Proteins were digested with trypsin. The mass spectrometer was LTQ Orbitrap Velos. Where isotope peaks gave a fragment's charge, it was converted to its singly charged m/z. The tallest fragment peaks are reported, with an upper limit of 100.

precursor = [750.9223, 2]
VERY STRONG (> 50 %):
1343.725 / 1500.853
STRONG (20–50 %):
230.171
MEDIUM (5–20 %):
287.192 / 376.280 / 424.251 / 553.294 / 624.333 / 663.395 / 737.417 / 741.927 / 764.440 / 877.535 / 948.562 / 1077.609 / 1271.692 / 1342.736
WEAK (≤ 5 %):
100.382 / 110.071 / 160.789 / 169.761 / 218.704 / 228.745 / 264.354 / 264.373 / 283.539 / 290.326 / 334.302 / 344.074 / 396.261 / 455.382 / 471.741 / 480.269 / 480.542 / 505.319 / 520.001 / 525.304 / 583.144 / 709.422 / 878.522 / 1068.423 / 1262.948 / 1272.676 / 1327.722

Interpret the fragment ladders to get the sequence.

With m/z 750.9223 and charge 2+, the precursor has a neutral mass of 1499.830 Da.

y ladder, read from the C-terminal end, beginning with water plus a proton (19.018):
y1 376.280: +357.262 = K(+229.16)
y2 505.319: +129.039 = E
y4 663.395: +158.076 = a gap (could be A + S, or G + T, in either order)
y5 764.440: +101.045 = T
y6 877.535: +113.095 = L/I
y7 948.562: +71.027 = A
y8 1077.609: +129.047 = E
Delta mass, final y ion to intact peptide (MH+): 423.23 = a gap (could be G + H, after taking off the terminal +229.16, in either order)

b-ion ladder, read starting at the N-terminus, from a single proton (1.007):
b1 287.192: +286.185 = G with the terminal +229.16
b2 424.251: +137.059 = H
b3 553.294: +129.043 = E
b4 624.333: +71.039 = A
b5 737.417: +113.084 = L/I

Combined: [+229.1629]-GHEALT<gap 158.076>EK[+229.1629]. These steps give only the mass of each gap. L stands for leucine or isoleucine, which have the same mass.

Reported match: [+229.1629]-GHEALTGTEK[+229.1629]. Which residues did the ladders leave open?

Gap 158.076 -> GT (158.069)
The peptide's calculated mass is 1499.835 Da.

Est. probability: 0.99
Peaks accounted for: 376.280 (y1), 505.319 (y2), 663.395 (y4), 764.440 (y5), 877.535 (y6), 948.562 (y7), 1077.609 (y8), 287.192 (b1), 424.251 (b2), 553.294 (b3), 624.333 (b4), 737.417 (b5), 396.261 (a2), 525.304 (a3), 709.422 (a5), 741.927 (p-18^2), 1500.853 (p), 110.071 (Imm-H), 230.171 (intact tag)